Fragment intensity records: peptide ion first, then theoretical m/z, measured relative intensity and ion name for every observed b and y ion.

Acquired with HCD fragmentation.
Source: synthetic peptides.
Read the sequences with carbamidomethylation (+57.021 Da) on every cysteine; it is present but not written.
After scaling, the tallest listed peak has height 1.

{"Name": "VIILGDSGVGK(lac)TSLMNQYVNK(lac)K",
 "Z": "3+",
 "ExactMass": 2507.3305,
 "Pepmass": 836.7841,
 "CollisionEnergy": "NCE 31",
 "mzs": [147.113,213.160,326.244,347.229,439.328,461.272,483.256,496.349,548.776,556.322,560.340,611.376,648.834,698.408,699.358,723.404,755.430,827.927,829.445,851.462,854.498,877.461,893.474,911.520,965.505,1035.512,1081.562,1092.054,1096.546,1111.636,1209.630,1296.662,1397.709,1597.825],
 "intensities": [0.418,1.000,0.591,0.408,0.108,0.417,0.033,0.025,0.069,0.120,0.285,0.035,0.028,0.024,0.014,0.306,0.039,0.276,0.110,0.149,0.080,0.011,0.044,0.038,0.372,0.069,0.037,0.014,0.287,0.066,0.022,0.145,0.060,0.005],
 "ann": ["y1","b2","b3","y2","b4","y3","y7^2","b5","y8^2","b11^2","y4","b6","y10^2","b7","y11^2","y5","b8","y13^2","b16^2","y6","b9","y14^2","b17^2","b10","y7","y18^2","b20^2","y19^2","y8","b11","y9","y10","y11","y12"]}

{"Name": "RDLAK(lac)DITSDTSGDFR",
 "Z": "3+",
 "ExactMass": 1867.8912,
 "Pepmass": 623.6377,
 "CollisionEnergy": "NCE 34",
 "mzs": [175.119,272.135,291.138,322.187,328.690,341.661,385.219,386.203,437.214,442.745,456.257,493.269,494.236,536.785,581.268,656.373,682.315,771.400,797.342,884.374,884.484,985.422,985.531,1072.563,1098.506,1187.590,1213.533],
 "intensities": [0.070,0.027,0.004,0.497,0.071,0.004,0.040,0.092,0.019,0.009,0.177,0.184,0.093,0.005,0.193,0.205,0.282,1.000,0.194,0.358,0.192,0.319,0.062,0.016,0.019,0.043,0.027],
 "ann": ["y1","b2","y5^2","y2","b5^2","y6^2","b3","b6^2","y3","b7^2","b4","b8^2","y4","b9^2","y5","b5","y6","b6","y7","y8","b7","y9","b8","b9","y10","b10","y11"]}

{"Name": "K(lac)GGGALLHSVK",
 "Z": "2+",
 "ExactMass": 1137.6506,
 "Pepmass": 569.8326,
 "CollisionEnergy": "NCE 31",
 "mzs": [147.113,246.181,258.145,315.166,333.213,372.188,403.730,443.225,447.246,469.775,470.272,556.309,583.356,669.393,696.440,767.477,806.452,824.499,881.520,893.484,938.542,992.552],
 "intensities": [1.000,0.099,0.509,0.168,0.277,0.033,0.068,0.091,0.073,0.034,0.306,0.101,0.107,0.106,0.096,0.049,0.077,0.144,0.307,0.031,0.358,0.039],
 "ann": ["y1","y2","b2","b3","y3","b4","b8^2","b5","b9^2","y10^2","y4","b6","y5","b7","y6","y7","b8","y8","y9","b9","y10","b10"]}

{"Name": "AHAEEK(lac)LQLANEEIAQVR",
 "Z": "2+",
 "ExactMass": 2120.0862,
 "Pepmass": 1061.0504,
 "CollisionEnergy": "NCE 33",
 "mzs": [175.119,209.103,274.187,280.140,409.183,473.283,538.226,586.367,715.410,738.342,844.452,851.426,958.495,979.484,1025.532,1029.532,1092.568,1142.616,1270.675,1383.759,1583.875,1712.918,1841.960,1912.997],
 "intensities": [0.486,0.628,0.081,0.383,0.159,0.141,0.151,0.096,0.081,0.275,0.151,0.214,0.156,0.241,0.125,1.000,0.143,0.381,0.462,0.328,0.304,0.121,0.083,0.173],
 "ann": ["y1","b2","y2","b3","b4","y4","b5","y5","y6","b6","y7","b7","y8","b8","y17^2","y9","b9","y10","y11","y12","y13","y14","y15","y16"]}

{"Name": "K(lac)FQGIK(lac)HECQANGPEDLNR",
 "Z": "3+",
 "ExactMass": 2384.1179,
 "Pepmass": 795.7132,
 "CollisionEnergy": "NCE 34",
 "mzs": [175.119,289.162,348.192,372.188,402.246,476.250,517.273,533.272,646.315,743.368,800.390,821.886,914.433,926.934,985.470,1048.989,1112.573,1113.528],
 "intensities": [0.397,0.169,0.554,0.157,0.700,0.383,0.325,0.088,0.141,0.552,1.000,0.043,0.811,0.107,0.627,0.065,0.048,0.231],
 "ann": ["y1","y2","b2","y6^2","y3","b3","y4","b4","y5","y6","y7","b13^2","y8","y15^2","y9","b17^2","b8","y10"]}

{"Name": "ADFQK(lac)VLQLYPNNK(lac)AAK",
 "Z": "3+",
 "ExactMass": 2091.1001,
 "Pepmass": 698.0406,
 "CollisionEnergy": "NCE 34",
 "mzs": [147.113,187.071,218.150,289.187,407.725,462.198,489.303,603.346,662.314,717.389,761.383,814.442,874.467,977.505,1002.525,1090.589,1115.609],
 "intensities": [0.279,0.076,0.047,0.039,0.182,0.078,0.048,0.063,0.190,0.084,0.288,1.000,0.114,0.136,0.086,0.059,0.049],
 "ann": ["y1","b2","y2","y3","y7^2","b4","y4","y5","b5","y6","b6","y7","b7","y8","b8","y9","b9"]}

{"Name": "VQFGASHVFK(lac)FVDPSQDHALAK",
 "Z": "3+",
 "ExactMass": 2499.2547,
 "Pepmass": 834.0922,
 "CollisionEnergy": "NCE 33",
 "mzs": [147.113,218.150,228.134,331.234,375.203,402.271,435.227,483.754,539.330,587.306,654.357,727.352,764.394,782.416,826.421,869.448,966.500,973.489,1063.537,1081.527,1137.071,1173.605,1180.596,1320.674,1327.664,1527.780,1534.769,1674.849],
 "intensities": [0.141,0.090,0.549,0.056,0.064,0.062,0.041,0.405,0.196,0.102,0.086,0.062,0.034,0.034,0.115,0.110,1.000,0.156,0.082,0.340,0.127,0.164,0.131,0.108,0.122,0.038,0.085,0.066],
 "ann": ["y1","y2","b2","y3","b3","y4","y8^2","y9^2","y5","b10^2","y6","b7","y13^2","y7","b8","y8","y9","b9","y19^2","y10","y20^2","b10","y11","b11","y12","y13","b13","y14"]}

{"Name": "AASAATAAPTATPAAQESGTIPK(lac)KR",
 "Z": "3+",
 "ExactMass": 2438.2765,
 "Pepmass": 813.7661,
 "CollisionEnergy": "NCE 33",
 "mzs": [143.081,175.119,230.114,301.151,303.214,372.188,473.235,544.273,544.309,600.383,615.310,643.857,713.467,727.902,778.426,813.944,864.468,871.536,912.994,948.513,958.568,984.031,1034.555,1070.074,1087.611,1215.669,1286.706,1357.743,1454.796,1555.844,1626.881,1824.981],
 "intensities": [0.074,0.159,0.161,0.159,0.029,0.099,0.107,0.084,0.047,0.408,0.031,0.049,0.059,0.460,0.101,0.210,0.067,0.127,0.684,0.196,0.267,0.075,0.067,0.035,0.184,0.243,0.169,0.100,1.000,0.142,0.062,0.052],
 "ann": ["b2","y1","b3","b4","y2","b5","b6","b7","y9^2","y4","b8","y11^2","y5","y13^2","y14^2","y15^2","y16^2","y7","y17^2","y18^2","y8","y19^2","y20^2","y21^2","y9","y10","y11","y12","y13","y14","y15","y17"]}